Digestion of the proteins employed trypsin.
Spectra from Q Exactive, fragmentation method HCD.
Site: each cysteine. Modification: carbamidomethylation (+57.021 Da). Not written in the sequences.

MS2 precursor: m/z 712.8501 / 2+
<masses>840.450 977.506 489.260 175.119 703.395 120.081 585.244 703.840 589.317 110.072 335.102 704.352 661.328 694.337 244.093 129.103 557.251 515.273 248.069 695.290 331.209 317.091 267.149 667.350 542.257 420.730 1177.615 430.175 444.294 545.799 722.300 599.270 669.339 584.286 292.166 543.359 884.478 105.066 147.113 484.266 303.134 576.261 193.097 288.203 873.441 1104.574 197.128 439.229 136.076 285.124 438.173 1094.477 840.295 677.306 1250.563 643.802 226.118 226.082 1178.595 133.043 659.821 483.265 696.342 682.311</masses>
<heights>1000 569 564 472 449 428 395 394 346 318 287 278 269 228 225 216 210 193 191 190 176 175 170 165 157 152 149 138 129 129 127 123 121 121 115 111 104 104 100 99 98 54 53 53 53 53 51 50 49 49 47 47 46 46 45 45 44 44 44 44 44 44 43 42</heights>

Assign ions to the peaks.
110.072 -> immonium H | 133.043 -> immonium C(cam) | 175.119 -> y1+ | 248.069 -> b2+ | 317.091 -> b3-H2O+ | 331.209 -> y3+ | 335.102 -> b3+ | 420.730 -> y7++ | 430.175 -> b4-H2O+ | 444.294 -> y4+ | 489.260 -> y8++ | 543.359 -> y5+ | 545.799 -> y9++ | 557.251 -> a5+ | 576.261 -> b10++ | 585.244 -> b5+ | 589.317 -> y10++ | 669.339 -> y11++ | 703.395 -> y6+ | 703.840 -> precursor-H2O++ | 722.300 -> b6+ | 840.450 -> y7+ | 977.506 -> y8+ | 1094.477 -> b9+ | 1177.615 -> y10+ | 1250.563 -> b11+

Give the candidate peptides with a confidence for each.
SCSIHHCVLGVR - 99%

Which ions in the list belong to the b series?
b2, b3, b5, b6, b9, b10 and b11.

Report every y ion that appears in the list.
y1, y3, y4, y5, y6, y7, y8, y9, y10 and y11.